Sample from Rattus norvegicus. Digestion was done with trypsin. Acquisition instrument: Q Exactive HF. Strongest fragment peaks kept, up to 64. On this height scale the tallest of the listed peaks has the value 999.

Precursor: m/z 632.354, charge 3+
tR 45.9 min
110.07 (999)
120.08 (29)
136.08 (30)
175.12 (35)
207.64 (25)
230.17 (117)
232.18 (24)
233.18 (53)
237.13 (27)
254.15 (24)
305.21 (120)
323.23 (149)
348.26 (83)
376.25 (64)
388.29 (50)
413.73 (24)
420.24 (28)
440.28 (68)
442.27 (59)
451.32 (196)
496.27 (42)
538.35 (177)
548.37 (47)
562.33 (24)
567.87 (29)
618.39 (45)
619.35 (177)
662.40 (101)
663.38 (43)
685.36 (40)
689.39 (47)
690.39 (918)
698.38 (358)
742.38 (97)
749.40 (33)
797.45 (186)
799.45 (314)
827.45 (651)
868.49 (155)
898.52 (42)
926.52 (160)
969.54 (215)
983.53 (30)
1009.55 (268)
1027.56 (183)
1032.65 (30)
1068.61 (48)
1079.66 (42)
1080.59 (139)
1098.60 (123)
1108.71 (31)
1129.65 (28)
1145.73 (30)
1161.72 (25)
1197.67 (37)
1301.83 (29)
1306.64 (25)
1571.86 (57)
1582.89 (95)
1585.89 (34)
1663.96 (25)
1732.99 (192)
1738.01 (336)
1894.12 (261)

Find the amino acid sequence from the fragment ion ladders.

The precursor ion (m/z 632.354, charge 3+) has a neutral mass of 1894.040 Da.

Reading the y ions from the C-terminus, with water plus a proton (19.018) as the start:
y1 451.32: +432.30 = K(+304.21)
y2 538.35: +87.03 = S
y3 698.38: +160.03 = C(+57.02)
y4 797.45: +99.07 = V
y5 868.49: +71.04 = A
y6 969.54: +101.05 = T
y7 1068.61: +99.07 = V
Going from the last y ion to the whole peptide (MH+): 826.44 = residues left unassigned

b ions, from the N-terminus, starting at a proton (1.007):
b1 376.25: +375.24 = A with the terminal +304.21
b2 562.33: +186.08 = W
b3 619.35: +57.02 = G
b4 690.39: +71.04 = A
b5 827.45: +137.06 = H
b6 926.52: +99.07 = V
b7 1027.56: +101.04 = T
b8 1098.60: +71.04 = A
b9 1197.67: +99.07 = V
From the last b ion up to MH+ less water: 679.37 = residues left unassigned

The matching peptide is (+304.21)-AWGAHVTAVC(+57.02)SK(+304.21); 1894.038 Da is its calculated mass.

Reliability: 99%
Peak assignments:
- 110.07: imm(H)
- 237.13: int. HV
- 305.21: cleaved tag
- 348.26: a1
- 376.25: b1
- 451.32: y1
- 538.35: y2
- 562.33: b2
- 619.35: b3
- 662.40: a4
- 690.39: b4
- 698.38: y3
- 797.45: y4
- 799.45: a5
- 827.45: b5
- 868.49: y5
- 898.52: a6
- 926.52: b6
- 969.54: y6
- 1009.55: b7-H2O
- 1027.56: b7
- 1068.61: y7
- 1080.59: b8-H2O
- 1098.60: b8
- 1197.67: b9
Another precursor seems to contribute: (+304.21)-GC(+57.02)AGVITLNRPK(+304.21)/3 at m/z 632.04, with y2 548.37, b5 749.40, y6 1032.65, y7 1145.73, y9 1301.83